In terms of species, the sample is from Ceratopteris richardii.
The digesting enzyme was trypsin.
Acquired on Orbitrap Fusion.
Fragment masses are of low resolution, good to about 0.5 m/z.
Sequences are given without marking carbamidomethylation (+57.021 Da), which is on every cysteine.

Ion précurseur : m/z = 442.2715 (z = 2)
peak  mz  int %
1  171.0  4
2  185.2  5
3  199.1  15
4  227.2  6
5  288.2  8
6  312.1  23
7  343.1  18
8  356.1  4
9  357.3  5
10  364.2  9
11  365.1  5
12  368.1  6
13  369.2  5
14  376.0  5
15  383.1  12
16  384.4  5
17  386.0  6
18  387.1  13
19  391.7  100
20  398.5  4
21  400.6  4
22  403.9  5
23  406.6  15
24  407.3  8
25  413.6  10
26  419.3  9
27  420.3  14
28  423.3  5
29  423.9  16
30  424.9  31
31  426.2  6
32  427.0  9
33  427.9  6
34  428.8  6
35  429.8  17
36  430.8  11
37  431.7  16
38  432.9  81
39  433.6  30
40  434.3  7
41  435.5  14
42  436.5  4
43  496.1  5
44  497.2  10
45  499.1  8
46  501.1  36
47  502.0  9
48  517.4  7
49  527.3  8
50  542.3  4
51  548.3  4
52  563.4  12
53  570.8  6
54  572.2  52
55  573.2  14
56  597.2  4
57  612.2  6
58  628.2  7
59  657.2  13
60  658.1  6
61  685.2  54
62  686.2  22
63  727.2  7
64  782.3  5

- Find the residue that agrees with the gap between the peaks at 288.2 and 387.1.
  It works out to 98.9, which fits valine (V) (residue mass 99.1).

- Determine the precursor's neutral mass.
  It is 882.528 Da, since (m/z − 1.00728) × 2 gives that value.

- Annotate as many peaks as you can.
  391.7 -> y7^2; 432.9 -> p-H2O^2; 685.2 -> y6; 572.2 -> y5; 501.1 -> y4; 312.1 -> b3; 686.2 -> y6 13C; 343.1 -> y6^2; 199.1 -> b2; 573.2 -> y5 13C; 387.1 -> y3; 383.1 -> b4; 497.2 -> b5; 502.0 -> y4 13C; 288.2 -> y2; 782.3 -> y7; 171.0 -> a2

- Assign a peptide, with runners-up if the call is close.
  {"TPLANVIR": "99%"}

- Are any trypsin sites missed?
  None.

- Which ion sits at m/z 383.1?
  The identity of the m/z 383.1 peak is b4: the first 4 residues (TPLA), charge 1+.

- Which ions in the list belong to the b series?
  b2, b3, b4 and b5.

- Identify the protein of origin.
  Photosystem I P700 chlorophyll a apoprotein A2 (psaB, A0A097A064), residues 685 to 692; the same sequence is also encoded elsewhere (other genes: 5).